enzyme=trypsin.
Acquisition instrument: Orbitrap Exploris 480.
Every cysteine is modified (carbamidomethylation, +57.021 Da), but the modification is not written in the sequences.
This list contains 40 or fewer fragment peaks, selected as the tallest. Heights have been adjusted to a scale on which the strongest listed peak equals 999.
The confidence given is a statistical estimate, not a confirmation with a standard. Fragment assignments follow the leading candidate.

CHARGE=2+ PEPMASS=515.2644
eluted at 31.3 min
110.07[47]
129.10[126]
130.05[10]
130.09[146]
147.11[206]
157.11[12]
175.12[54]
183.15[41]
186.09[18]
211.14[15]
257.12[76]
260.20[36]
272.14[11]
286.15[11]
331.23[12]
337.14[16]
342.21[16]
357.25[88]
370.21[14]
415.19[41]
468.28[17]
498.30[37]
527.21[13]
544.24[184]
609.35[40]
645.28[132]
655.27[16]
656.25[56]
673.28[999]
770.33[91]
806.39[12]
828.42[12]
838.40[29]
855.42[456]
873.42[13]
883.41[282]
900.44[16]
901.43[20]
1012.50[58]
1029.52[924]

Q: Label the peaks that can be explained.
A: 147.11 is y1 +K | 260.20 is y2 +I | 357.25 is y3 +P | 873.42 is y7 | 286.15 is b2 +RE | 415.19 is b3 +E | 544.24 is b4 +E | 673.28 is b5 +E | 337.14 is b5 2+ | 770.33 is b6 +P | 883.41 is b7 +I | 129.10 is y1-H2O | 130.09 is y1-NH3 | 468.28 is y4-H2O | 527.21 is b4-NH3 | 655.27 is b5-H2O | 656.25 is b5-NH3 | 645.28 is a5 | 855.42 is a7 | 1029.52 is prec | 183.15 is int. PI-CO | 211.14 is int. PI

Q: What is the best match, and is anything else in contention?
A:
* REEEEPIK - 99%

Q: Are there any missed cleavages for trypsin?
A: The chain stayed uncut after R1, which makes 1.

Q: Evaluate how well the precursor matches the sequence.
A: By calculation the m/z is 515.2642, which means an error of +0.4 ppm.

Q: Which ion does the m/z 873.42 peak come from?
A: The ion y7 accounts for m/z 873.42: the last 7 residues (EEEEPIK), charge 1+.

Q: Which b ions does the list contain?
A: b2, b3, b4, b5, b6 and b7.